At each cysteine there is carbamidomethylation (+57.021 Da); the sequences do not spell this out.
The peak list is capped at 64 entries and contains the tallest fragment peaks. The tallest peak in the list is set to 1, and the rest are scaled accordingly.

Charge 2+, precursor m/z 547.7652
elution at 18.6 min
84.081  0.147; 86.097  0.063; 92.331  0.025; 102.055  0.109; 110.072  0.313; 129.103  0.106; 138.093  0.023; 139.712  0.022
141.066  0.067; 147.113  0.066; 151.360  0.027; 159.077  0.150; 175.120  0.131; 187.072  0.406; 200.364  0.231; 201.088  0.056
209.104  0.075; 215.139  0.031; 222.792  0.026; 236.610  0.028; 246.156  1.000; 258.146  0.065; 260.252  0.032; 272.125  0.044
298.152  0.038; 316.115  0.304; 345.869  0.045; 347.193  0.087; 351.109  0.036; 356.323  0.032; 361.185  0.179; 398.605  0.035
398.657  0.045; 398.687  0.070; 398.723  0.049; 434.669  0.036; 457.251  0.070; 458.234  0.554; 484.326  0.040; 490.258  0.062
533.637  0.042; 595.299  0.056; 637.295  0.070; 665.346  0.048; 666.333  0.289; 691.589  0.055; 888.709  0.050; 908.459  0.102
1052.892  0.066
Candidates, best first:
1. GEEIAHPN[Deamidated]AR, 99%
PTMs: deamidation on N8
Mass error: +0.6 ppm
Explained intensity: 67%
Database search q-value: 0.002
Protein match: Phosphoenolpyruvate carboxykinase [GTP] (pckG, A0A0B7H049)
Position in protein: 378-387
Marked peaks:
84.081  0.147 = ?; 86.097  0.063 = L/I immonium; 92.331  0.025 = ?; 102.055  0.109 = E immonium; 110.072  0.313 = H immonium; 129.103  0.106 = ?; 138.093  0.023 = ?; 139.712  0.022 = ?
141.066  0.067 = ?; 147.113  0.066 = ?; 151.360  0.027 = ?; 159.077  0.150 = a2+; 175.120  0.131 = y1+; 187.072  0.406 = b2+; 200.364  0.231 = ?; 201.088  0.056 = ?
209.104  0.075 = int(AH); 215.139  0.031 = ?; 222.792  0.026 = ?; 236.610  0.028 = ?; 246.156  1.000 = y2+; 258.146  0.065 = ?; 260.252  0.032 = ?; 272.125  0.044 = ?
298.152  0.038 = y5++; 316.115  0.304 = b3+; 345.869  0.045 = ?; 347.193  0.087 = ?; 351.109  0.036 = ?; 356.323  0.032 = ?; 361.185  0.179 = y3+; 398.605  0.035 = ?
398.657  0.045 = ?; 398.687  0.070 = ?; 398.723  0.049 = ?; 434.669  0.036 = ?; 457.251  0.070 = ?; 458.234  0.554 = y4+; 484.326  0.040 = ?; 490.258  0.062 = ?
533.637  0.042 = ?; 595.299  0.056 = y5+; 637.295  0.070 = b6+; 665.346  0.048 = ?; 666.333  0.289 = y6+; 691.589  0.055 = ?; 888.709  0.050 = ?; 908.459  0.102 = y8+
1052.892  0.066 = ?

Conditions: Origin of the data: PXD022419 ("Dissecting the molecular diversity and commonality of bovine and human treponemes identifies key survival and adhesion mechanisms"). Sample conditions: organism: Treponema phagedenis; material: cell pellet. Proteolysis was carried out with trypsin. The instrument in this experiment was Q Exactive.